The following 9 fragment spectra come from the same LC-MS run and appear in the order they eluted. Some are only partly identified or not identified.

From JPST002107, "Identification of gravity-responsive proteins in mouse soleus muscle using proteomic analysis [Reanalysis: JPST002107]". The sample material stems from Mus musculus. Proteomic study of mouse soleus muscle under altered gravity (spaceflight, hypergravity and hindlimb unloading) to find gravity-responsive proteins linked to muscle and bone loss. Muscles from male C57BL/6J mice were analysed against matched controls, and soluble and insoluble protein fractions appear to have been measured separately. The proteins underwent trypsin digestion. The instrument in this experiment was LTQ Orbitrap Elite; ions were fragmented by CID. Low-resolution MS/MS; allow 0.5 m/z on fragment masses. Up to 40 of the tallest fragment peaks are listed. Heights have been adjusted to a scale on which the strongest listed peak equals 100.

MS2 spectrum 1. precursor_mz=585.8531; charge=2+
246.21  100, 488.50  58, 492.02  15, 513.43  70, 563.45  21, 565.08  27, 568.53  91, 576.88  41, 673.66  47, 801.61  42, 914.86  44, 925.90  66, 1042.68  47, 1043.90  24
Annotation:
* 246.21 = y2+ +AR
* 488.50 = y4+ +LE
* 673.66 = y5+ +K[+57.0215]
* 801.61 = y6+ +Q
* 914.86 = y7+ +I
* 1042.68 = y8+ +Q
* 925.90 = b7+
* 576.88 = prec-H2O++
Peptide candidates:
- KQIQK[+57.0215]LEAR, probability 35%
- KQLQK[+57.0215]LEAR, probability 35%
Leucine and isoleucine cannot be told apart here.
Observed mass: 1169.692 Da

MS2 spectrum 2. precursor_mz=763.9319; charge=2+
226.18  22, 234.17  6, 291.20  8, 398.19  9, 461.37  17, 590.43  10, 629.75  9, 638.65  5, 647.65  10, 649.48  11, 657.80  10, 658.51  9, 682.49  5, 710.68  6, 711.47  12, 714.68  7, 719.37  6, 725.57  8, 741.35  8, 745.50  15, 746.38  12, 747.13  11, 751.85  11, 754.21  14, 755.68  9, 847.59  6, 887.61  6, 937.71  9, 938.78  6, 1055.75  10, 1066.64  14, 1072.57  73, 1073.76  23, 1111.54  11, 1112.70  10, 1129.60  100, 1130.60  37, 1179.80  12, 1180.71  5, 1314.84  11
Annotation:
* 234.17 = y2+ +SK
* 461.37 = y4+ +LN
* 590.43 = y5+ +E
* 719.37 = y6+ +E
* 847.59 = y7+ +Q
* 1129.60 = y9+ +PK[+57.0215]
* 629.75 = y10++ +K
* 1314.84 = y11+ +G
* 714.68 = y12++ +L
* 937.71 = b8+
* 1066.64 = b9+ +E
* 1179.80 = b10+ +L
* 647.65 = b11++ +N
* 938.78 = b8+ iso1
* 1130.60 = y9+ iso1
* 1180.71 = b10+ iso1
Peptide candidates:
- VLGKPK[+57.0215]QEELNSK, probability 70%
Observed mass: 1525.849 Da

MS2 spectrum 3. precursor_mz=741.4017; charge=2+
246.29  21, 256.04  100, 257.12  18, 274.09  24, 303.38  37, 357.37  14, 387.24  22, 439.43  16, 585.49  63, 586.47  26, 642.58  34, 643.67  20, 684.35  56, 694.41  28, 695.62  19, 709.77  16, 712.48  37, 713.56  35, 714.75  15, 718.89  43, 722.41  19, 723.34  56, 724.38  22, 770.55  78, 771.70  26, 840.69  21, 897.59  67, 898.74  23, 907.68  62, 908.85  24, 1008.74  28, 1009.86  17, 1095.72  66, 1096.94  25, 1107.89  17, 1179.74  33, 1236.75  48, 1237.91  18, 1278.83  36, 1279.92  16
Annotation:
* 246.29 = y2+ +VK
* 585.49 = y5+ +PIE
* 770.55 = y6+ +K[+57.0215]
* 907.68 = y7+ +H
* 1008.74 = y8+ +T
* 1095.72 = y9+ +S
* 684.35 = y12++ +SAL
* 274.09 = b3+ +DSA
* 387.24 = b4+ +L
* 712.48 = b7+ +STH
* 897.59 = b8+ +K[+57.0215]
* 1236.75 = b11+ +PIE
* 357.37 = y3-H2O+
* 694.41 = b7-H2O+
* 586.47 = y5+ iso1
* 771.70 = y6+ iso1
* 898.74 = b8+ iso1
* 908.85 = y7+ iso1
* 1009.86 = y8+ iso1
* 1237.91 = b11+ iso1
Peptide candidates:
- DSALSTHK[+57.0215]PIEVK, probability 70%
Observed mass: 1480.789 Da

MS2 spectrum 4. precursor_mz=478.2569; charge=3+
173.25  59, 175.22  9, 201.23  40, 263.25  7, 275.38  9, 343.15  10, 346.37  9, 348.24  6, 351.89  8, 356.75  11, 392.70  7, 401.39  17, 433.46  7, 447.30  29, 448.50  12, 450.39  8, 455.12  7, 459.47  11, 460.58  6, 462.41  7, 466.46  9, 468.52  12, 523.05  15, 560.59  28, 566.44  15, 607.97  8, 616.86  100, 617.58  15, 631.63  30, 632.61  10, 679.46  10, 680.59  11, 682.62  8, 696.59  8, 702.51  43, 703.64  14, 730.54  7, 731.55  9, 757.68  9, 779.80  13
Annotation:
* 275.38 = y3+ +AGK
* 346.37 = y4+ +A
* 447.30 = y5+ +T
* 560.59 = y6+ +L
* 631.63 = y7+ +A
* 702.51 = y8+ +A
* 351.89 = y8++
* 401.39 = y9++ +V
* 731.55 = b6+
* 632.61 = y7+ iso1
* 703.64 = y8+ iso1
Peptide candidates:
- QMKN[+0.9840]EVAALTAAGK, probability 55%
- QMKNEVAALTAAGK picked at isotope +1, probability 20%
- Q[+0.9840]MKNEVAALTAAGK, probability 20%
Protein: ATP synthase F(1) complex subunit gamma, mitochondrial (Atp5f1c, Q91VR2); Observed mass: 1431.749 Da

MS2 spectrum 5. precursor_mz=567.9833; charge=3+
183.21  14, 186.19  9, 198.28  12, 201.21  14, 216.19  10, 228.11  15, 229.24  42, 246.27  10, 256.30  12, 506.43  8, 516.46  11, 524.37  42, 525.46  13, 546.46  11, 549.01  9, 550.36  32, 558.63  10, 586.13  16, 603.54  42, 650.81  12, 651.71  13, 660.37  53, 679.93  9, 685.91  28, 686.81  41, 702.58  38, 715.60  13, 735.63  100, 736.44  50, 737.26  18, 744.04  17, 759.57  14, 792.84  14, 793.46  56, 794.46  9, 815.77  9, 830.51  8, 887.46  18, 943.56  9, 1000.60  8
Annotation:
* 516.46 = y4+
* 603.54 = y5+ +S
* 702.58 = y6+ +V
* 815.77 = y7+ +L
* 679.93 = y11++
* 744.04 = y12++ +Q
* 216.19 = b2+ +SK
* 229.24 = b4++ +QL
* 887.46 = b7+ +ED[+57.0215]E
* 1000.60 = b8+ +L
* 550.36 = b9++ +V
* 650.81 = b11++ +SL
* 198.28 = b2-H2O+
Peptide candidates:
- SKQLED[+57.0215]ELVSLQKK, probability 25%
- SKQLEDE[+57.0215]LVSLQKK, probability 25%
- [+57.0215]-SKQLEDELVSLQKK, probability 5%
- SKQLE[+57.0215]DELVSLQKK, probability 5%
The doubt is over which residue is modified.
Observed mass: 1700.928 Da

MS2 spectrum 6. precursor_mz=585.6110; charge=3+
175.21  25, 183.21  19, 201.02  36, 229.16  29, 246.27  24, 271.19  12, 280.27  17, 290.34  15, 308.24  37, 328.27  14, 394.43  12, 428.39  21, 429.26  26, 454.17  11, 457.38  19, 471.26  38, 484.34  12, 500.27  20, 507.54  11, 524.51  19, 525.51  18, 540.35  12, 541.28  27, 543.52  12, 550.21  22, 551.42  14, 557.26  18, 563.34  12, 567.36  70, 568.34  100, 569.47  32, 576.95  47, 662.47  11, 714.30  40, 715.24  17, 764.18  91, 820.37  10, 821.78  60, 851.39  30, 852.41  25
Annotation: no assignments
Peptide candidates: no reliable match
Observed mass: 1753.811 Da

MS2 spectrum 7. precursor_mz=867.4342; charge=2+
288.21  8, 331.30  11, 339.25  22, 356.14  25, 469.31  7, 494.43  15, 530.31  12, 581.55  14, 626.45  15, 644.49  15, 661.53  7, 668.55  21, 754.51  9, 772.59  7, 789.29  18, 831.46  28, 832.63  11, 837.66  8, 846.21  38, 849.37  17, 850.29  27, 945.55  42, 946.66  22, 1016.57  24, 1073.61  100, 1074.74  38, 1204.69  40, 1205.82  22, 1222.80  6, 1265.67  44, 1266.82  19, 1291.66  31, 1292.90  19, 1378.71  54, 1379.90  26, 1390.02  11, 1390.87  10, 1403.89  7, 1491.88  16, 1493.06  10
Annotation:
* 331.30 = y3+ +LAK
* 494.43 = y4+ +Y
* 581.55 = y5+ +S
* 668.55 = y6+ +S
* 831.46 = y7+ +Y
* 945.55 = y8+ +N
* 1016.57 = y9+ +A
* 1073.61 = y10+ +G
* 1204.69 = y11+ +M
* 1291.66 = y12+ +S
* 1378.71 = y13+ +S
* 1491.88 = y14+ +L
* 530.31 = b5+
* 661.53 = b6+ +M
* 1403.89 = b13+
* 339.25 = b3-NH3+
* 644.49 = b6-NH3+
* 772.59 = b8-NH3+
* 1222.80 = b12-H2O+
* 832.63 = y7+ iso1
* 946.66 = y8+ iso1
* 1074.74 = y10+ iso1
* 1205.82 = y11+ iso1
* 1379.90 = y13+ iso1
* 1493.06 = y14+ iso1
Peptide candidates:
- [+43.0058]-KALSSMGANYSSYLAK, probability 80%
- K[+43.0058]ALSSMGANYSSYLAK, probability 10%
The doubt is over which residue is modified.
Protein: Troponin T, fast skeletal muscle (Tnnt3, Q9QZ47); Observed mass: 1732.854 Da

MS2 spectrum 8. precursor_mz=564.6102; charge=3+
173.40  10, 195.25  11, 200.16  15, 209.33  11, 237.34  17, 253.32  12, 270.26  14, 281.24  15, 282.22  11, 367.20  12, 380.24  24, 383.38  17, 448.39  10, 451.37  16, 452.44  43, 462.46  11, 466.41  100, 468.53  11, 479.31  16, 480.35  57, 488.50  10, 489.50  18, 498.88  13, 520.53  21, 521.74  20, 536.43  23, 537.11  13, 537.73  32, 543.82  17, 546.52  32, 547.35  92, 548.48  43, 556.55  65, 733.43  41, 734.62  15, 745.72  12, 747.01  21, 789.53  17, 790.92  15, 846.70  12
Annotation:
* 733.43 = y6+
* 367.20 = y6++
* 452.44 = y8++ +GL
* 480.35 = b9++
* 537.73 = b10++ +D
* 200.16 = a2+ or y2-H2O+
* 789.53 = y14++ or b7+
* 734.62 = y6+ iso1
Peptide candidates:
- NLTEEMAGLDE[+57.0215]TIAK, probability 15%
- NLTEEMAGLD[+57.0215]ETIAK, probability 10%
- NLTEEMAGLDETIAK[+57.0215], probability 10%
The doubt is over which residue is modified.
Observed mass: 1690.809 Da

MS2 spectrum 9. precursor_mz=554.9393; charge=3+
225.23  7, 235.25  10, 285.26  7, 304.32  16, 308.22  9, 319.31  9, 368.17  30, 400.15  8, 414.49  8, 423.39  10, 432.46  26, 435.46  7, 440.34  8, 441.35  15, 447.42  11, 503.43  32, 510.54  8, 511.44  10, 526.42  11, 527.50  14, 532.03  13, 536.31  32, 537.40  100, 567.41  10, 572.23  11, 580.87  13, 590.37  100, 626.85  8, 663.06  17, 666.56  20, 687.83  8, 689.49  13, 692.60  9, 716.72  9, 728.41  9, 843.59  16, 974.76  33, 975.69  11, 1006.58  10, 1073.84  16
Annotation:
* 503.43 = y4+
* 590.37 = y5+ +S
* 689.49 = y6+ +V
* 1006.58 = y9+ +DAM
* 285.26 = b2+ +[+43.0058]-QL
* 400.15 = b3+ +D
* 843.59 = b7+
* 974.76 = b8+ +M
* 1073.84 = b9+ +V
* 537.40 = b9++
* 580.87 = b10++ +S
* 511.44 = b4-H2O+
* 692.60 = b12-H2O++
* 975.69 = b8+ iso1
Peptide candidates:
- [+43.0058]-QLDEKDAMVSQLSR, probability 85%
- IPGNWFQMVSAQER, probability 5%
The fragments do not clearly separate these candidates.
Explained intensity: 53%; Protein: Myosin-4 (Myh4, Q5SX39); Observed mass: 1661.796 Da